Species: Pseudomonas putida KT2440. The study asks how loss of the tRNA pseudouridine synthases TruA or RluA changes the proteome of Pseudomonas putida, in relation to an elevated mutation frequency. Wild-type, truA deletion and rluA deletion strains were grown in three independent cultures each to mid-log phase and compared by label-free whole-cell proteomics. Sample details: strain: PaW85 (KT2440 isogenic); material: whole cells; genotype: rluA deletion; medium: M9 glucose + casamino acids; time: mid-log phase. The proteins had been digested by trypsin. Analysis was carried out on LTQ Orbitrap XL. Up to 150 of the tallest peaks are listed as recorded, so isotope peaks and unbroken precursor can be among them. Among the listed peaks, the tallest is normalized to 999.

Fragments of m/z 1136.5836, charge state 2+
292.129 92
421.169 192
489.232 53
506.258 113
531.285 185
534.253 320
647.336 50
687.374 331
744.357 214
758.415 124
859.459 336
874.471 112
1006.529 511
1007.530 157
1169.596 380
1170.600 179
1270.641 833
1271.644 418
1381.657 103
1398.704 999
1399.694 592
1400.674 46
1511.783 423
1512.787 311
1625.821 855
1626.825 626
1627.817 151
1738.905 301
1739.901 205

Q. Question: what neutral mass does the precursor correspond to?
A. Using (m/z − 1.00728) × 2, the mass is 2271.153 Da.

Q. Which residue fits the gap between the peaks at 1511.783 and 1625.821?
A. The residue matching the gap of 114.038 is asparagine (N), residue mass 114.043.

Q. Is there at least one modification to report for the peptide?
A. No.

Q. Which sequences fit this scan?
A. {"AGYELLNLQTYFTAGVQEVR": "99%"}

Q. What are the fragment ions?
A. {"531.285": "y4", "687.374": "y6", "758.415": "y7", "859.459": "y8", "1006.529": "y9", "1169.596": "y10", "1270.641": "y11", "1398.704": "y12", "1511.783": "y13", "1625.821": "y14", "1738.905": "y15", "292.129": "b3", "421.169": "b4", "534.253": "b5", "647.336": "b6", "874.471": "b8", "1381.657": "y12-17", "744.357": "b7-17", "506.258": "a5", "1007.530": "y9+i", "1170.600": "y10+i", "1271.644": "y11+i", "1512.787": "y13+i", "1626.825": "y14+i", "1627.817": "y14+2i", "1739.901": "y15+i"}

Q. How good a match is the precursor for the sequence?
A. Compared with the calculated m/z (1136.5840), the error amounts to -0.4 ppm.

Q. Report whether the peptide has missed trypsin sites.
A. No missed sites.

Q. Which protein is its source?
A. Ribosome-binding ATPase YchF (ychF, Q88PX9), residues 275 to 294.

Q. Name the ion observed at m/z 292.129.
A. The signal at m/z 292.129 is annotated b3: the first 3 residues (AGY), charge 1+.